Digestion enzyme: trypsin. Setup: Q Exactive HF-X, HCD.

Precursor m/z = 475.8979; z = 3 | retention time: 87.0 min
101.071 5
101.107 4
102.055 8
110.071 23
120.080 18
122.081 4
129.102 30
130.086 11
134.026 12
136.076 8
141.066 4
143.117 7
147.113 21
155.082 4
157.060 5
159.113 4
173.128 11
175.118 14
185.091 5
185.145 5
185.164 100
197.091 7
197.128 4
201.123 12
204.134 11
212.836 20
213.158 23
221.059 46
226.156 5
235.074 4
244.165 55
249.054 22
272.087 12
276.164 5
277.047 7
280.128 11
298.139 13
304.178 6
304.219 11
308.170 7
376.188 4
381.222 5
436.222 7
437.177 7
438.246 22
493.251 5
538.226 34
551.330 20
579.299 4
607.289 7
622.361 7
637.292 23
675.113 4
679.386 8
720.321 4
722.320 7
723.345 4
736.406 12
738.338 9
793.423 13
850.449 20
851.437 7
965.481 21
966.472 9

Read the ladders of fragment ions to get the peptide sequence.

Neutral mass 1424.672 Da (precursor m/z 475.8979, 3+).

y series | from C-terminus | start H2O + H+ (19.018):
y1 147.113: +128.095 = K
y2 244.165: +97.052 = P
y3 381.222: +137.057 = H
y4 438.246: +57.024 = G
y5 551.330: +113.084 = L/I
y6 622.361: +71.031 = A
y7 679.386: +57.025 = G
y8 736.406: +57.020 = G
y9 793.423: +57.017 = G
y10 850.449: +57.026 = G
y11 965.481: +115.032 = D
Going from the last y ion to the whole peptide (MH+): 460.20 = residues left unassigned

Reading, N- to C-terminus: [gap 460.20]DGGGGALGHPK (unresolved stretches are given as masses). L is written for L/I.

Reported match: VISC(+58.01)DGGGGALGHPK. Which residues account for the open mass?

- VISC(+58.01): calculated 460.199, observed 460.20
The whole peptide comes to 1424.672 Da, against 1424.672 measured.

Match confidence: confident
Explained peaks: 101.107 = immonium K | 110.071 = immonium H | 129.102 = y1-H2O | 130.086 = y1-NH3 | 147.113 = y1 | 173.128 = internal IS-CO | 185.164 = a2 | 201.123 = internal IS | 213.158 = b2 | 221.059 = internal SC(+58.01)-CO | 226.156 = y2-H2O | 244.165 = y2 | 249.054 = internal SC(+58.01) | 276.164 = y5++ | 277.047 = internal C(+58.01)D | 308.170 = internal LGH | 381.222 = y3 | 438.246 = y4 | 551.330 = y5 | 622.361 = y6 | 679.386 = y7 | 736.406 = y8 | 793.423 = y9 | 850.449 = y10 | 965.481 = y11